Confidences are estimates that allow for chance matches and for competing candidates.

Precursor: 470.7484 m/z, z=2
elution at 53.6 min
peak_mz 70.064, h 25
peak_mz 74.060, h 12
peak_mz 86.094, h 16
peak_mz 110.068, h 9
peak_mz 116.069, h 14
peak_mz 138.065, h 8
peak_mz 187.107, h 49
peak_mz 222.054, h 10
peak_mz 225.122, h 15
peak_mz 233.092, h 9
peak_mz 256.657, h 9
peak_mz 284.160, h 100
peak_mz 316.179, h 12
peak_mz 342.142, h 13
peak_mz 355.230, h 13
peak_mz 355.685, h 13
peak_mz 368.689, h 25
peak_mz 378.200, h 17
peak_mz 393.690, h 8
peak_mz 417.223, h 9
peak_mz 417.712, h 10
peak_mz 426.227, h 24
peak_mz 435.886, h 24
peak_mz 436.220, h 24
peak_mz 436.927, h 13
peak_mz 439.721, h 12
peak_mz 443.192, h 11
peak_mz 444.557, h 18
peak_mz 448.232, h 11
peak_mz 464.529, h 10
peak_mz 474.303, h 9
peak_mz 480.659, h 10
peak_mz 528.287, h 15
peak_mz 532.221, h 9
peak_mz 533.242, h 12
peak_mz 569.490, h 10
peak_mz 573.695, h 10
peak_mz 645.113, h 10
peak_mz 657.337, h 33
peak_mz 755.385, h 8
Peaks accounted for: no assignments
Top hit: not identified
Neutral mass: 939.482 Da

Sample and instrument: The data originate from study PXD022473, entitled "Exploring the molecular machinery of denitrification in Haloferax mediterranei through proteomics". Organism(s): Haloferax mediterranei ATCC 33500. Experimental condition: strain: R-4 (ATCC 33500); material: membrane fraction (detergent micelles); genotype: wild type; treatment: anaerobic with 50 mM nitrate (denitrifying); time: 6 days anaerobic incubation; medium: 20% salt water with 0.5% yeast extract; extract: Triton X-100 solubilised membrane proteins; method: reversed-phase peptide LC, positive ESI QTOF, Auto MS/MS. The enzyme used for digestion was trypsin. Acquired with CID fragmentation.